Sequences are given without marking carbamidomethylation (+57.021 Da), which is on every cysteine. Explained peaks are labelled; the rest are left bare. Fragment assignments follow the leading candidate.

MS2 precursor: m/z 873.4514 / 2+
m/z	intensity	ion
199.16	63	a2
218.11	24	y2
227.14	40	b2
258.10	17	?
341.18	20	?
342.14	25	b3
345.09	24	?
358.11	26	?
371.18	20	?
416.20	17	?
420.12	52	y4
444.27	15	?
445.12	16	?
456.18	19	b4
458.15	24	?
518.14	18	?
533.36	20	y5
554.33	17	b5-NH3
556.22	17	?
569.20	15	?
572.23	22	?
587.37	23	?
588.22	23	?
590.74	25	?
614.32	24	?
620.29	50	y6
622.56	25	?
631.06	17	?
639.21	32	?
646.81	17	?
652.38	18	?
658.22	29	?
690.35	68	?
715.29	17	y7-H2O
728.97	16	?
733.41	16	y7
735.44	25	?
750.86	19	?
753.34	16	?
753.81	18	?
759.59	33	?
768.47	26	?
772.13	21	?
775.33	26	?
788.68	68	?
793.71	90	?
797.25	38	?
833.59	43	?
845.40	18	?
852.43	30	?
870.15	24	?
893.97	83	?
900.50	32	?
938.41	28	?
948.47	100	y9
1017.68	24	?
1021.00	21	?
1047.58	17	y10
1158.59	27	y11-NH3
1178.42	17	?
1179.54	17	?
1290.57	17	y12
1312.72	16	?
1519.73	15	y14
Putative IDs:
1. IIDNDQVSQISISDAK 99%
Mods: none
Molecular formula: C73H124N20O29
Mass error: +2.3 ppm
Matched intensity: 29%
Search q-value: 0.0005
Protein match: Na-Ca exchanger/integrin-beta4 (Tery_1772, Q114P2)
Taxon: Trichodesmium erythraeum

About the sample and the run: The biological material was derived from Trichodesmium erythraeum IMS101. Recorded for this sample: strain: IMS101. Proteolysis: trypsin. Which instrument? Orbitrap Fusion. Fragment masses are of low resolution, good to about 0.5 m/z.